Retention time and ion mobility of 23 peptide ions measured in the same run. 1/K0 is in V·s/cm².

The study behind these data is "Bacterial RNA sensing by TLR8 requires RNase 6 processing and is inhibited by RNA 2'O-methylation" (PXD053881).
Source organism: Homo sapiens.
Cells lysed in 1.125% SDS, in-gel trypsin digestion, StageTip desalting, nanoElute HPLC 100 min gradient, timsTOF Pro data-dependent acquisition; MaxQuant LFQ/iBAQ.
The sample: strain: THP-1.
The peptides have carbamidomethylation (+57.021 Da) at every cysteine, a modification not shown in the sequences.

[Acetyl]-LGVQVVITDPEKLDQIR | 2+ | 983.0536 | 79.8 min | 1.225
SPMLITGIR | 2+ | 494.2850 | 50.6 min | 0.831
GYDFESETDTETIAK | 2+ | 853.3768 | 47.8 min | 1.075
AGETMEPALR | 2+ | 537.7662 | 23.5 min | 0.840
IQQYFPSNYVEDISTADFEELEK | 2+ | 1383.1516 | 87.5 min | 1.410
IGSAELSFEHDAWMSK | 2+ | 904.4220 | 62.5 min | 1.152
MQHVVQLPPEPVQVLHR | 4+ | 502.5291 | 56.0 min | 0.810
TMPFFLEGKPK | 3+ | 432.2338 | 55.0 min | 0.756
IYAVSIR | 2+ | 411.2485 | 23.2 min | 0.781
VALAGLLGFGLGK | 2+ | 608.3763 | 86.8 min | 0.943
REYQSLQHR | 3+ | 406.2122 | 3.1 min | 0.716
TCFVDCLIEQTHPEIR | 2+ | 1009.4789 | 73.3 min | 1.179
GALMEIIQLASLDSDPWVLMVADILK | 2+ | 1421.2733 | 95.5 min | 1.463
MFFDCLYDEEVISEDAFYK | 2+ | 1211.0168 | 89.9 min | 1.285
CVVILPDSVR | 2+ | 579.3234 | 53.8 min | 0.927
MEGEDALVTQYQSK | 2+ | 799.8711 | 41.5 min | 1.027
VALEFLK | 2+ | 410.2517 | 57.0 min | 0.761
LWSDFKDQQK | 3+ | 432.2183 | 26.6 min | 0.760
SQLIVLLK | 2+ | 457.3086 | 61.6 min | 0.821
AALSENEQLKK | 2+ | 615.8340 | 9.1 min | 0.954
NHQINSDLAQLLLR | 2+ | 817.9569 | 71.8 min | 1.109
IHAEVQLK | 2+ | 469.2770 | 13.8 min | 0.860
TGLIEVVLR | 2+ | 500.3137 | 69.7 min | 0.834